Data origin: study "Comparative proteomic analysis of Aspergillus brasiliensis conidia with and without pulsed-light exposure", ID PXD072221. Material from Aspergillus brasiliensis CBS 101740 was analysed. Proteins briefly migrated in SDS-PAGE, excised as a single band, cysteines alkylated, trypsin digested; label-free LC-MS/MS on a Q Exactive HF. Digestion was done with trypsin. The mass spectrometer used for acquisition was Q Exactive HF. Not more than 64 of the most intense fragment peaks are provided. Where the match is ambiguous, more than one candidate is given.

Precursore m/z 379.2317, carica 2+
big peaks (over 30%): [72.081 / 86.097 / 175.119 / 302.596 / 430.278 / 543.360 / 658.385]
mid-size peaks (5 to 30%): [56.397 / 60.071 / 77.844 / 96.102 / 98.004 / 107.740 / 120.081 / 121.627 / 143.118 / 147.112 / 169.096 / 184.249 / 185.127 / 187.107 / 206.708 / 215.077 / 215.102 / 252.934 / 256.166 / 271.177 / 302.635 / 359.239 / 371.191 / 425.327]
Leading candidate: VDIAAIR, probability 99%
Modified residues: none
Calculated monoisotopic mass: 756.4494 Da
Precursor mass error: -0.7 ppm
Share of listed intensity explained: 69%
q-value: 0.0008
Organism: Aspergillus brasiliensis
Observed mass: 756.449 Da
Stretches of unproven order: A5-I6
Interpreted peaks: imm V = 72.08, imm L/I = 86.10, y1 = 175.12, int IA = 185.13, a2 = 187.11, b2 = 215.10, int IAA = 256.17, y2-17 = 271.18, y3 = 359.24, int DIAA = 371.19, y4 = 430.28, y5 = 543.36, y6 = 658.39